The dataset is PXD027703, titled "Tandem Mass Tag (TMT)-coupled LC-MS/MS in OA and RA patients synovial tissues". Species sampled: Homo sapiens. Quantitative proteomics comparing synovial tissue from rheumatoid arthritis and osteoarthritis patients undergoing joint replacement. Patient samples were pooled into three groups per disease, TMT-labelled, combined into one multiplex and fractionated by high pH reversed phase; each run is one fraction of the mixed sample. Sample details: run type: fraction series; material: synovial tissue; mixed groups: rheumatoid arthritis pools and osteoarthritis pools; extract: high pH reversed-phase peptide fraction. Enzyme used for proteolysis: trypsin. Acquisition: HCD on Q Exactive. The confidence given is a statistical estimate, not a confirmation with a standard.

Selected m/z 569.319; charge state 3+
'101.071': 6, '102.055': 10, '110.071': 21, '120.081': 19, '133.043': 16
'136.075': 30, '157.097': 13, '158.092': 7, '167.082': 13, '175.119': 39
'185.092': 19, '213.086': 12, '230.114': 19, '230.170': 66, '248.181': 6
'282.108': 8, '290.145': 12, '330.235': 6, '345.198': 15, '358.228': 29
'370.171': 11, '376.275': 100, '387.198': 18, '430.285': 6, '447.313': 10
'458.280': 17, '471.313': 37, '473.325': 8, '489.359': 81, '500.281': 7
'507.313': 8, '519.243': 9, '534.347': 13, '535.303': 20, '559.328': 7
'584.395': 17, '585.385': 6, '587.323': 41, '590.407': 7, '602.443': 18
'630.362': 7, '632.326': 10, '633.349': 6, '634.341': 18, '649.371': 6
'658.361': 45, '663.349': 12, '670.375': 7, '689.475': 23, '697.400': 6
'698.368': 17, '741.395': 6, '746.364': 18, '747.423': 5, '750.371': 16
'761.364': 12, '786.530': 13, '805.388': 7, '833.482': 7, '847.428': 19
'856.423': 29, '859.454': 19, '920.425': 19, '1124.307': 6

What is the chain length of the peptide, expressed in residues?
11 residues.

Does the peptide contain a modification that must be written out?
Yes, namely a TMT 6/10/11-plex tag on the N-terminus, oxidation on M5 and a TMT 6/10/11-plex tag on K11.

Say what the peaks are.
y1: 376.275
y2: 489.359
y3: 602.443
y4: 689.475
y5: 786.530
b1: 345.198
b2: 458.280
b3: 587.323
b4: 658.361
b5: 805.388
b6: 920.425
b5-CH4SO: 741.395
b6-CH4SO: 856.423
a2: 430.285
a3: 559.328
a4: 630.362
Imm-E: 102.055
cleaved tag: 230.170

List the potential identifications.
1. (+229.16)-DIEAM(+15.99)DPSILK(+229.16) (secure)

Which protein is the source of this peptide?
Vesicle-fusing ATPase (NSF, P46459), residues 151 to 161.